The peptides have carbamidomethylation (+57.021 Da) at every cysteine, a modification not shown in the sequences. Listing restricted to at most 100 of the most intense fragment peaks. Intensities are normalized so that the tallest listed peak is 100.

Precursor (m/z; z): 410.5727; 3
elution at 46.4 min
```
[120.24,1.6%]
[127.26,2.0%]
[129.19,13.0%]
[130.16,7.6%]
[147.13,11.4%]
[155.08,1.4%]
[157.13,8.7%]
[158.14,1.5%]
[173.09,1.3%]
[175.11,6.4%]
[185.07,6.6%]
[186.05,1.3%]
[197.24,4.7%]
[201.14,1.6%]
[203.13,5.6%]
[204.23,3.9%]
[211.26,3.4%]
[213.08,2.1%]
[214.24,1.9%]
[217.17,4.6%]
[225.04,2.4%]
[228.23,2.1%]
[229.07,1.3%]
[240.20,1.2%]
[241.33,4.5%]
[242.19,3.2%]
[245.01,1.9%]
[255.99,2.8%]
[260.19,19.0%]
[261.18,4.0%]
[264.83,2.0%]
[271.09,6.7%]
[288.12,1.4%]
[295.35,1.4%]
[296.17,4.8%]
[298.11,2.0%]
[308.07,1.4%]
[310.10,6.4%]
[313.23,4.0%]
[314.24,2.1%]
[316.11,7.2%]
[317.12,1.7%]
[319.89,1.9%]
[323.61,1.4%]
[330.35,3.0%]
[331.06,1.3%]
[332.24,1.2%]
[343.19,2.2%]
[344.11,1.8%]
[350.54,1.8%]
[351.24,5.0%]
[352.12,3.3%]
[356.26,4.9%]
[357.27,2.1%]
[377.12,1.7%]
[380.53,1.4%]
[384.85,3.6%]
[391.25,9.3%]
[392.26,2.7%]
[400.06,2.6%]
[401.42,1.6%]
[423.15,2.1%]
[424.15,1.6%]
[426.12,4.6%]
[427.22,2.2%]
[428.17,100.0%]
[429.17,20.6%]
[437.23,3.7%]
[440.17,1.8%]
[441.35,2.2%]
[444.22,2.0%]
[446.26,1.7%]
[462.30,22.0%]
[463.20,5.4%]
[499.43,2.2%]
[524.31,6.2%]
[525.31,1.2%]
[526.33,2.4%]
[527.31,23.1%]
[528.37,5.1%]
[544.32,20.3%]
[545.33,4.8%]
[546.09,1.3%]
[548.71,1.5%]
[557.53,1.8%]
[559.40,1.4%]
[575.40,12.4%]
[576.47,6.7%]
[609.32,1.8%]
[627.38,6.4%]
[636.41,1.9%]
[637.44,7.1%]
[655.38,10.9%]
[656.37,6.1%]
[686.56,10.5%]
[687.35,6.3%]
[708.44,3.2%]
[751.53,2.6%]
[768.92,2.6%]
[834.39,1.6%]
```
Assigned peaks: 147.13 is y1 +K, 260.19 is y2 +L, 391.25 is y3 +M, 462.30 is y4 +A, 575.40 is y5 +I, 313.23 is b3 +RVG, 157.13 is b3++, 428.17 is b4 +D, 527.31 is b5 +V, 655.38 is b6 +Q, 296.17 is b3-NH3, 228.23 is a2, 392.26 is y3 isotope, 429.17 is b4 isotope, 463.20 is y4 isotope, 656.37 is b6 isotope
Shortlist: {"RVGDVQIAMLK": "99%"}
Modifications: none | Molecular formula: C53H96N16O15S | Monoisotopic mass: 1228.6962 Da | Precursor mass error: +0.1 ppm | Explained intensity: 48% | Backbone bonds with an ion: 8 of 10 | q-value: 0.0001

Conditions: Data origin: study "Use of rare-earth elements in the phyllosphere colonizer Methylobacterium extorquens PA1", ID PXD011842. Sample organism: Methylorubrum extorquens PA1. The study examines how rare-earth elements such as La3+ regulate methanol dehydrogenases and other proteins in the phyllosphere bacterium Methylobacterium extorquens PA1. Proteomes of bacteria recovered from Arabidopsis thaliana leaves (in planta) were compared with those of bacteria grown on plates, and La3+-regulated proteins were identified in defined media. Recorded for this sample: strain: PA1; material: bacterial cells. The protein sample was treated with trypsin for digestion. Acquired on Orbitrap Fusion with HCD. Fragment m/z values are accurate only to about 0.5.